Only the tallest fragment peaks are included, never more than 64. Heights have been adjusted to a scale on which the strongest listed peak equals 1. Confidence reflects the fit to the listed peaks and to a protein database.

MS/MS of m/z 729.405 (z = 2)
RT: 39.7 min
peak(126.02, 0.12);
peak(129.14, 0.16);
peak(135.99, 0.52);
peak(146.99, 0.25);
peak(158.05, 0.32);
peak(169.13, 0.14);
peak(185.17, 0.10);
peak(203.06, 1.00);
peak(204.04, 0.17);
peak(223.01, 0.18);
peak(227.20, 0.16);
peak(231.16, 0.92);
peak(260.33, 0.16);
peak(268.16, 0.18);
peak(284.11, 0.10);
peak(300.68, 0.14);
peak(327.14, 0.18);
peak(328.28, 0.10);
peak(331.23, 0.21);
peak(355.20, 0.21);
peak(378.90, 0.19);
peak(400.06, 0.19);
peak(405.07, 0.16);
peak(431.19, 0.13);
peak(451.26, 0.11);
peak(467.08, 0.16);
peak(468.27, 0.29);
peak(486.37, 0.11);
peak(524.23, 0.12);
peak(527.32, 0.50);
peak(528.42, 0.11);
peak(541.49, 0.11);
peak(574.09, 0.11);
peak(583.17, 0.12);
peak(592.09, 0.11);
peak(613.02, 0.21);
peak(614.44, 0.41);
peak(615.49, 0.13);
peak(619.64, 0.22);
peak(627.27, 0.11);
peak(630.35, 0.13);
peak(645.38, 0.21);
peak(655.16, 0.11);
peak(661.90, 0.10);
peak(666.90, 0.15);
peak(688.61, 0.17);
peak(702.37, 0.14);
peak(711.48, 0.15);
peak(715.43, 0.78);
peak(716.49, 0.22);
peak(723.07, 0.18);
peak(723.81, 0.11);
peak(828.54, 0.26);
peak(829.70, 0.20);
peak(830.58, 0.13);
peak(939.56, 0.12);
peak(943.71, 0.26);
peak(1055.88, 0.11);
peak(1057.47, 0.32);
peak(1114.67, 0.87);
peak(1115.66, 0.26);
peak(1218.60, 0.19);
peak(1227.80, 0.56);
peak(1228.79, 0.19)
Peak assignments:
* 146.99 = y1
* 260.33 = y2
* 331.23 = y3
* 527.32 = y5
* 614.44 = y6
* 715.43 = y7
* 828.54 = y8
* 943.71 = y9
* 1057.47 = y10
* 1114.67 = y11
* 1227.80 = y12
* 231.16 = b2
* 630.35 = b6
* 129.14 = y1-H2O
* 203.06 = a2
* 528.42 = y5 isotope
* 615.49 = y6 isotope
* 716.49 = y7 isotope
* 1115.66 = y11 isotope
* 1228.79 = y12 isotope
Proposed sequence: MVLGNDITSPVAIK (confidence 99%)
Mods: none
Molecular formula: C64H112N16O20S
Share of listed intensity explained: 52%
Backbone bonds with an ion: 11 of 13
Protein match: 3-isopropylmalate dehydratase large subunit (leuC, B8I4G0)
Protein positions: 31-44
Protein's organism: Ruminiclostridium cellulolyticum
Neutral mass: 1456.795 Da

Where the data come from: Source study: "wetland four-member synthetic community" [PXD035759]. Sample details: organism: Ruminiclostridium cellulolyticum + Desulfovibrio vulgaris + Methanospirillum hungatei + Methanosaeta concilii; strain: H10 + Hildenborough + JF-1 + GP6; material: cells (quad-culture cell pellet); medium: modified VM medium with 10 g/L cellulose. The proteins underwent trypsin digestion. How were the spectra acquired? On LTQ Orbitrap Elite, using HCD. Fragment m/z values are accurate only to about 0.5.